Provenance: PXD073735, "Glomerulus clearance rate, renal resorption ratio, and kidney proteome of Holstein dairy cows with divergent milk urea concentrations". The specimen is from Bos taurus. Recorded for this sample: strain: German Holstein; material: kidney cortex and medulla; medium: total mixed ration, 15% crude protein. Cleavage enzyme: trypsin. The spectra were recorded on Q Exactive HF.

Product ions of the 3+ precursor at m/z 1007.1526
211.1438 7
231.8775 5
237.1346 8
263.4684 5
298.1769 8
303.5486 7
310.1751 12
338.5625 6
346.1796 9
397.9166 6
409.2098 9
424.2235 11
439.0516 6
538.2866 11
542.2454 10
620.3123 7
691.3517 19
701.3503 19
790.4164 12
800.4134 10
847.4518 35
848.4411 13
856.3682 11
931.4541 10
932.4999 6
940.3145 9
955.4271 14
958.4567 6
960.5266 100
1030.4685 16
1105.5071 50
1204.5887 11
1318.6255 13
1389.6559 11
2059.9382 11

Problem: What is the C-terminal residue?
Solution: Lysine (K).

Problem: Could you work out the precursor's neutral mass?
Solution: Subtract 1.00728 from the m/z and multiply the result by 3: 3018.436 Da.

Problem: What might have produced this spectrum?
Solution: HVSPAGAAVGIPLSEDEANVC[Propionamide]MVYDLYK [secure, 99%]

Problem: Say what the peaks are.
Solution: 960.5266 b11 | 1105.5071 y8 | 847.4518 b10 | 701.3503 y5 | 691.3517 b8 | 1030.4685 y17^2 | 1318.6255 y10 | 310.1751 y2 | 790.4164 b9 | 538.2866 y4 | 2059.9382 y17 | 424.2235 b10^2 | 1204.5887 y9 | 1389.6559 y11 | 931.4541 y7 | 542.2454 internal PLSED | 800.4134 y6 | 346.1796 b8^2 | 298.1769 internal PLS | 237.1346 b2 | 211.1438 internal IP | 620.3123 b7

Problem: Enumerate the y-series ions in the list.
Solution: y2, y4, y5, y6, y7, y8, y9, y10, y11 and y17.

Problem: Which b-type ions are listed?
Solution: b2, b7, b8, b9, b10 and b11.

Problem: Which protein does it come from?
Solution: Bifunctional purine biosynthesis protein ATIC (ATIC, Q0VCK0), residues 267 to 294.